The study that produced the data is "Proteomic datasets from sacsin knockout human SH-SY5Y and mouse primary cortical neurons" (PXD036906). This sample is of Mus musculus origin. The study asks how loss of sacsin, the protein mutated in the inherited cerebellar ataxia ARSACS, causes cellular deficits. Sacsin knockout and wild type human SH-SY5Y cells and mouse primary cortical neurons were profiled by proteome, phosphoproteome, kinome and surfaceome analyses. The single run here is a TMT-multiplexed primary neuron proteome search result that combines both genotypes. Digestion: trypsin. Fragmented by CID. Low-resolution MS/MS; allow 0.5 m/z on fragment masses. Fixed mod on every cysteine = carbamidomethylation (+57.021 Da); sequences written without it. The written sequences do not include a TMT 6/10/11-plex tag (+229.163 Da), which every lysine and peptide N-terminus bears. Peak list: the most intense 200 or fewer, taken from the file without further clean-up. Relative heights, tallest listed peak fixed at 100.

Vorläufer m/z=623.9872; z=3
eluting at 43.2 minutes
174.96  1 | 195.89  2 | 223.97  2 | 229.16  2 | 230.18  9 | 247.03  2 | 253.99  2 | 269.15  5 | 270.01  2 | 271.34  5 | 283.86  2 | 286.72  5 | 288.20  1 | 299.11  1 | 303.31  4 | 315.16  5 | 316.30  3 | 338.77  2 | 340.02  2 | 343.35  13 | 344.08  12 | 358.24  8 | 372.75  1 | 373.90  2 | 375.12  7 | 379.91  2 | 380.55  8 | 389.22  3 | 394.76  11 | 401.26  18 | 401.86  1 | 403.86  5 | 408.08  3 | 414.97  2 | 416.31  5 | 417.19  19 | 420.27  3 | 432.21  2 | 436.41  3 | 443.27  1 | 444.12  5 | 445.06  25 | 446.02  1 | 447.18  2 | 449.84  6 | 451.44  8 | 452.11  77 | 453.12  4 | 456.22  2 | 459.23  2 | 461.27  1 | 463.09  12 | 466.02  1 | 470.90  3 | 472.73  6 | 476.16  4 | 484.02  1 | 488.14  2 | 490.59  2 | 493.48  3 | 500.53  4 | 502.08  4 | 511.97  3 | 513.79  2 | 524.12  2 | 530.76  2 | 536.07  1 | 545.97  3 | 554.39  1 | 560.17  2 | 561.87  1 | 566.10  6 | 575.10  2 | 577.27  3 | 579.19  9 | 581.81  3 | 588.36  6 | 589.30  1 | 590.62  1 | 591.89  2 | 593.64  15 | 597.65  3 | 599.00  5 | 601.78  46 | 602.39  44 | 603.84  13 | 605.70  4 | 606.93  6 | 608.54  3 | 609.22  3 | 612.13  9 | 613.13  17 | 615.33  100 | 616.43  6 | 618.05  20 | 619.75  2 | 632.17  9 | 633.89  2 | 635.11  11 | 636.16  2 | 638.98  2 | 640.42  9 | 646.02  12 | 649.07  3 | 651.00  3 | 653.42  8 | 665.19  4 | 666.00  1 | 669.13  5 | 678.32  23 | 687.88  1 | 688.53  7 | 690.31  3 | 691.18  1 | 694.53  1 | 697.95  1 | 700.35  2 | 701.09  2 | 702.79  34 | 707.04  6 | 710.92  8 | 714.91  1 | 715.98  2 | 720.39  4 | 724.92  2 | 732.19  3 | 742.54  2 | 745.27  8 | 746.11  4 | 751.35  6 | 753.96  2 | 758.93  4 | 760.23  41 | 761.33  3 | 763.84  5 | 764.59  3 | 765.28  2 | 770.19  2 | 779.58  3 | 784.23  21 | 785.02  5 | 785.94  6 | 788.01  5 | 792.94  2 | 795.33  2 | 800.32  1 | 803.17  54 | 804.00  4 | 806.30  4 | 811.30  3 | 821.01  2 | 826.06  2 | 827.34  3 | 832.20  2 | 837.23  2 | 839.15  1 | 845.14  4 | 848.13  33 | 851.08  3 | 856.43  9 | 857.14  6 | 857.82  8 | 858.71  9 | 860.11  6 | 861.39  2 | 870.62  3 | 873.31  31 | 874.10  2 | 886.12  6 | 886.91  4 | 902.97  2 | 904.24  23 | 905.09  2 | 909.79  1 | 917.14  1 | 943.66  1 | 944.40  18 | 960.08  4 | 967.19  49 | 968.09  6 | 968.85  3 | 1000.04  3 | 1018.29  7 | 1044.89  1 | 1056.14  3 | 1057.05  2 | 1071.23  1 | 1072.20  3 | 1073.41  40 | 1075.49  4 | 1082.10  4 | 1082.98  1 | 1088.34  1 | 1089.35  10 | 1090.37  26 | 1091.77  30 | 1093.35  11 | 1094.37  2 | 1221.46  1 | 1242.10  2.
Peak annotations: 452.11 b5²⁺, 702.79 b9²⁺, 848.13 b11²⁺, 784.23 b10²⁺, 618.05 prec-H2O³⁺, 343.35 b1, 394.76 b4²⁺, 632.17 b3, 579.19 y4, 303.31 y2
What it could be:
- LCERDPYQLYQR | 98%
Precursor mass error: -0.4 ppm | Bonds covered: 8 of 11 | From protein: Protein FAM193A (Fam193a, Q3UMC7) | Protein positions: 184-195 | Observed mass: 1868.940 Da | Order not fixed by the main ion series: C2-E3, P6-Q8